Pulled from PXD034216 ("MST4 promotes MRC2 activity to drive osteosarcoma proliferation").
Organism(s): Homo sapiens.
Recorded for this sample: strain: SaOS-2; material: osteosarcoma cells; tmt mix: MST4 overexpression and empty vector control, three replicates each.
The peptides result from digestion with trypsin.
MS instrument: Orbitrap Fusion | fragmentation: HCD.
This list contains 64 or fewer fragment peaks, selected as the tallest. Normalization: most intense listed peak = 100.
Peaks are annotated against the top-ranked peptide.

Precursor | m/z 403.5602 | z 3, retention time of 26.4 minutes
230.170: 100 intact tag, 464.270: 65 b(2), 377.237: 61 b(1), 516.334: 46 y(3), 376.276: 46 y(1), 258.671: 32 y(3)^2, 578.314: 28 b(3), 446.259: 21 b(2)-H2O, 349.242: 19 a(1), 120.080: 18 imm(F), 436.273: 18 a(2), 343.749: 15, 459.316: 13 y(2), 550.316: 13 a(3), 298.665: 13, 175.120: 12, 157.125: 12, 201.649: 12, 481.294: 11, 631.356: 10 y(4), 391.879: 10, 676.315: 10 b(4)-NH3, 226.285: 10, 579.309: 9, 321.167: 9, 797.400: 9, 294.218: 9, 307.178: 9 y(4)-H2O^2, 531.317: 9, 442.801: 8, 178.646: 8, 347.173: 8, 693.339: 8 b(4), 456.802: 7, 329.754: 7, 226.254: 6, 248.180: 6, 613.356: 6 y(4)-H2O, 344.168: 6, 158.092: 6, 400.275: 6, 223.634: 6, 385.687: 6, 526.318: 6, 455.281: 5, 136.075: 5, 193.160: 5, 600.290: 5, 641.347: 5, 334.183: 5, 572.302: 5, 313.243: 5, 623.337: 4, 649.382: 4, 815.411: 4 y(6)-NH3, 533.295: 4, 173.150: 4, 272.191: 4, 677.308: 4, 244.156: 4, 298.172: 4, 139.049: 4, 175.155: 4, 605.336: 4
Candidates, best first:
- [+229.1629]-FSNDGT[-18.0106]K[+229.1629]	0.90
Modified residues: a TMT 6/10/11-plex tag on the N-terminus, dehydration on T6 and a TMT 6/10/11-plex tag on K7
Calculated monoisotopic mass: 1207.6603 Da
Precursor error: -1.2 ppm
Share of listed intensity explained: 63%
Bond coverage: 6 of 6
Source protein: WD repeat-containing protein 26 (WDR26, Q9H7D7)
Protein positions: 363-369